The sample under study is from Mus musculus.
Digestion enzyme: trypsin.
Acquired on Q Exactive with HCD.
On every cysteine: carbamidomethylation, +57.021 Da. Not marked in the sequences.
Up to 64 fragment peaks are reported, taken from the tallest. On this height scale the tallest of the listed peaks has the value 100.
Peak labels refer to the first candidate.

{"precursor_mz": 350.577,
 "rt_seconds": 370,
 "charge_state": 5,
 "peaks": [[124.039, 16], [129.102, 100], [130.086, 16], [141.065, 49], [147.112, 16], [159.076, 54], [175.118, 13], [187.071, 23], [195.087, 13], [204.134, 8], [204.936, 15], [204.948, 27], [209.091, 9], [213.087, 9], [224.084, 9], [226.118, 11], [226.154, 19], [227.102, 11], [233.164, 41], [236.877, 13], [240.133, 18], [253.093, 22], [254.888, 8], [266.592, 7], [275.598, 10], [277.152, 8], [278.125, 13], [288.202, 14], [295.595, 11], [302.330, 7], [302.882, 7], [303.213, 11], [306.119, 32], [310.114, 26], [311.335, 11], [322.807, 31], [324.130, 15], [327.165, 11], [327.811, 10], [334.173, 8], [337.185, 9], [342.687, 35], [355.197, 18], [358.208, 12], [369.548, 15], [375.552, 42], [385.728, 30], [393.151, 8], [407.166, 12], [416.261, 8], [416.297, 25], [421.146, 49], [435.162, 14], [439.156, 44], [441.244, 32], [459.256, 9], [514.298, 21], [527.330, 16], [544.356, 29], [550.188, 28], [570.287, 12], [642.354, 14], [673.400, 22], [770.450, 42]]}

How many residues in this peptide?
15 amino acid residues.

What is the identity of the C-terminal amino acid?
It is lysine (K).

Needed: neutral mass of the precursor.
Subtract 1.00728 from the m/z and multiply the result by 5: 1747.849 Da.

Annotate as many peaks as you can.
y1-H2O: 129.10
a2: 159.08
EGHD internal: 439.16
y9^3: 375.55
y6: 770.45
y7-H2O^2: 441.24
EGH-H2O internal: 306.12
y6^2: 385.73
y4: 544.36
GHD internal: 310.11
y3: 416.30
b2: 187.07
y5: 673.40
y8^2: 514.30
PKE internal: 355.20
y4-NH3: 527.33
y1: 147.11
y1-NH3: 130.09
EGH internal: 324.13
GHDP internal: 407.17
y2: 303.21
PKE-H2O internal: 337.19

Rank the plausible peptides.
GEEGHDPKEPEQLRK [firm]

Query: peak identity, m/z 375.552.
The ion y9^3 gives the peak at m/z 375.552; it corresponds to the last 9 residues (PKEPEQLRK), charge 3+.

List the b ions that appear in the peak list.
b2.